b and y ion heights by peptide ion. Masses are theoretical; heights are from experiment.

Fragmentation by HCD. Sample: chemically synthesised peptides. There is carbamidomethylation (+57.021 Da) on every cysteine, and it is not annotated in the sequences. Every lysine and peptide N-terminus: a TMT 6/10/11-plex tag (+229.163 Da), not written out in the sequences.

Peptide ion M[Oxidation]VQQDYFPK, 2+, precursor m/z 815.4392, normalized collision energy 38
MZ:376.276 | h:110 | assignment:y1
MZ:377.206 | h:120 | assignment:b1
MZ:473.328 | h:999 | assignment:y2
MZ:476.274 | h:40 | assignment:b2
MZ:604.333 | h:30 | assignment:b3
MZ:620.397 | h:160 | assignment:y3
MZ:732.391 | h:10 | assignment:b4
MZ:847.418 | h:60 | assignment:b5
MZ:898.487 | h:80 | assignment:y5
MZ:1010.481 | h:30 | assignment:b6
MZ:1026.546 | h:50 | assignment:y6
MZ:1154.604 | h:40 | assignment:y7
MZ:1157.550 | h:20 | assignment:b7
MZ:1253.673 | h:30 | assignment:y8

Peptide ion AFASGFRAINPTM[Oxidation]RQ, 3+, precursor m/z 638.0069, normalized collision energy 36
MZ:147.076 | h:208 | assignment:y1
MZ:301.207 | h:291 | assignment:b1
MZ:303.178 | h:125 | assignment:y2
MZ:324.660 | h:42 | assignment:y5^2+
MZ:448.276 | h:208 | assignment:b2
MZ:483.772 | h:416 | assignment:b7^2+
MZ:519.313 | h:333 | assignment:b3
MZ:575.832 | h:208 | assignment:b9^2+
MZ:606.345 | h:208 | assignment:b4
MZ:632.854 | h:999 | assignment:b10^2+
MZ:648.313 | h:125 | assignment:y5
MZ:663.366 | h:416 | assignment:b5
MZ:731.904 | h:375 | assignment:b12^2+
MZ:762.356 | h:83 | assignment:y6
MZ:805.422 | h:42 | assignment:b13^2+
MZ:806.407 | h:83 | assignment:y14^2+
MZ:810.435 | h:416 | assignment:b6
MZ:883.472 | h:166 | assignment:b14^2+
MZ:946.477 | h:42 | assignment:y8

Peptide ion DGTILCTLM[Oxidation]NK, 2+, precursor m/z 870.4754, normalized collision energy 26
MZ:345.197 | h:929 | assignment:b1
MZ:376.276 | h:430 | assignment:y1
MZ:402.219 | h:150 | assignment:b2
MZ:490.319 | h:480 | assignment:y2
MZ:503.266 | h:569 | assignment:b3
MZ:616.350 | h:999 | assignment:b4
MZ:619.346 | h:30 | assignment:y8^2+
MZ:637.354 | h:300 | assignment:y3
MZ:729.434 | h:919 | assignment:b5
MZ:750.438 | h:190 | assignment:y4
MZ:851.486 | h:290 | assignment:y5
MZ:889.465 | h:370 | assignment:b6
MZ:990.513 | h:300 | assignment:b7
MZ:1011.516 | h:559 | assignment:y6
MZ:1103.597 | h:340 | assignment:b8
MZ:1124.600 | h:519 | assignment:y7
MZ:1237.685 | h:180 | assignment:y8
MZ:1250.632 | h:180 | assignment:b9
MZ:1338.732 | h:40 | assignment:y9
MZ:1364.675 | h:130 | assignment:b10
MZ:1395.754 | h:350 | assignment:y10